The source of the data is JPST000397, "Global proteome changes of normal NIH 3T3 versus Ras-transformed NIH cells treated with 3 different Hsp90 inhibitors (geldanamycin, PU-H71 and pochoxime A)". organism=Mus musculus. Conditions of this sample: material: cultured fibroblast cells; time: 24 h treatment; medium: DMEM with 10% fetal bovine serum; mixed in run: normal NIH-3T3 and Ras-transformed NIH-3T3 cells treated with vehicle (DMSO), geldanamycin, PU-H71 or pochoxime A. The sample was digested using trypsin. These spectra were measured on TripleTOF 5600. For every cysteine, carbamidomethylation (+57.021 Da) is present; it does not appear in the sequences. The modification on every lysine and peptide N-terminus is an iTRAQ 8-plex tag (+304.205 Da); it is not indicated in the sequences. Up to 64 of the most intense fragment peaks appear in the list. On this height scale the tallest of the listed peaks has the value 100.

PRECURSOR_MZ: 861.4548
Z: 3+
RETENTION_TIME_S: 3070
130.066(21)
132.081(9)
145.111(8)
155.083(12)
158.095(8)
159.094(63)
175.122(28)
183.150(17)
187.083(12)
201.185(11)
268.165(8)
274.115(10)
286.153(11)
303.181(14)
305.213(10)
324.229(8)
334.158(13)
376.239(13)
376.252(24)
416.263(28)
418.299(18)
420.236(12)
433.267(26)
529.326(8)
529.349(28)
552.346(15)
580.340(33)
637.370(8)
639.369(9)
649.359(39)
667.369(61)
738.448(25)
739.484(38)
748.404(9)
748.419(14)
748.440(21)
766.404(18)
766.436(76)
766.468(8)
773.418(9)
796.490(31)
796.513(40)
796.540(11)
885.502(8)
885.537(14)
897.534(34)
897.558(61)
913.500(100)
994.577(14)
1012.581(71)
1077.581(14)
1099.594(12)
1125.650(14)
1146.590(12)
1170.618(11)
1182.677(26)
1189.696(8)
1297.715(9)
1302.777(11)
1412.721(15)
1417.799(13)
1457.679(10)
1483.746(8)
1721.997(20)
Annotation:
m/z 175.122: y1
m/z 303.181: y2
m/z 416.263: y3
m/z 529.349: y4
m/z 739.484: y6
m/z 796.513: y7
m/z 897.558: y8
m/z 1012.581: y9
m/z 1125.650: y10
m/z 1182.677: y11
m/z 1297.715: y12
m/z 649.359: y12 2+
m/z 1412.721: y13
m/z 1483.746: y14
m/z 376.252: b1
m/z 433.267: b2
m/z 580.340: b3
m/z 667.369: b4
m/z 766.436: b5
m/z 913.500: b6
m/z 1099.594: b7
m/z 1170.618: b8
m/z 1457.679: b11
m/z 158.095: y1-NH3
m/z 286.153: y2-NH3
m/z 994.577: y9-H2O
m/z 748.440: b5-H2O
m/z 552.346: a3
m/z 738.448: a5
m/z 155.083: internal GP
m/z 268.165: internal GPI
m/z 324.229: internal PIL
m/z 334.158: internal FW
m/z 159.094: imm. W
m/z 305.213: cleaved tag
ID: AGFSVFWADDGLDTGPILLQR
Certainty: 99%
Other possibilities: n/a
Elemental formula: C112[13C]7H180N29[15N]O34
Monoisotopic mass: 2581.3483 Da
Mass error: -2.2 ppm
Matched intensity: 72%
Protein match: Mitochondrial 10-formyltetrahydrofolate dehydrogenase (Aldh1l2, Q8K009)
Neutral mass: 2581.343 Da